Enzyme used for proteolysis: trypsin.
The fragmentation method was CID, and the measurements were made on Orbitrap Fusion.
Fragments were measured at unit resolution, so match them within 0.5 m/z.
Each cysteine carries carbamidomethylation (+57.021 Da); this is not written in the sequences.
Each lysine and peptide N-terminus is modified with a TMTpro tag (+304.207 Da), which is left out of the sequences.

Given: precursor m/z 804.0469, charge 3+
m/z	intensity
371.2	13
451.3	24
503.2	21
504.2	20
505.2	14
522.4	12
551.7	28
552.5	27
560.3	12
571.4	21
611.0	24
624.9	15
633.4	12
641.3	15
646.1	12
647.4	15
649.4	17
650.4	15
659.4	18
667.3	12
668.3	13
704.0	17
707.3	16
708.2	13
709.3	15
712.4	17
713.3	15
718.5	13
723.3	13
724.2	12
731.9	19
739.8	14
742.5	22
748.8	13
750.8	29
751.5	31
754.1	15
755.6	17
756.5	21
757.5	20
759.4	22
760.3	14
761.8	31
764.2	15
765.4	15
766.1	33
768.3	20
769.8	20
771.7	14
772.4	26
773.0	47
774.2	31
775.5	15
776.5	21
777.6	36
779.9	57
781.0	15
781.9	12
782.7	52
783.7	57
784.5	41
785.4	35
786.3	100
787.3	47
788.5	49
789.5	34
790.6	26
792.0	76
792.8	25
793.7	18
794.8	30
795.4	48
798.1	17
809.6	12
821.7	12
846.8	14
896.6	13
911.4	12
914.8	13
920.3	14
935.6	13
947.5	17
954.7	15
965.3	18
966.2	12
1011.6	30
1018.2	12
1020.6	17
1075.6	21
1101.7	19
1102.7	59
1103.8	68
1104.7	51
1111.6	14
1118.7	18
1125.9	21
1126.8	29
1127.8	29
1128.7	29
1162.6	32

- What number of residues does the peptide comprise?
  19 residues.

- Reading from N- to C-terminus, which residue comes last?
  Arginine [R].

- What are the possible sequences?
    ACCISTGGHSQCSESLPVR (prob. 0.99)

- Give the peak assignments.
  [(371.2, "y3"), (571.4, "y5"), (624.9, "b9^2"), (668.3, "b10^2 or a3"), (896.6, "b5"), (920.3, "b14^2"), (947.5, "y8"), (1018.2, "y18^2"), (1020.6, "b16^2"), (1075.6, "y9"), (1111.6, "b8"), (1118.7, "b18^2"), (1162.6, "y10")]

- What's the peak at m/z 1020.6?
  m/z 1020.6: b16^2, the first 16 residues (ACCISTGGHSQCSESL), charge 2+.

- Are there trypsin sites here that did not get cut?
  None.

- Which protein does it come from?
  Fibronectin type III domain-containing protein 3B (FNDC3B, Q53EP0), residues 647 to 665.

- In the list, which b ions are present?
  b5, b8, b9, b14, b16 and b18.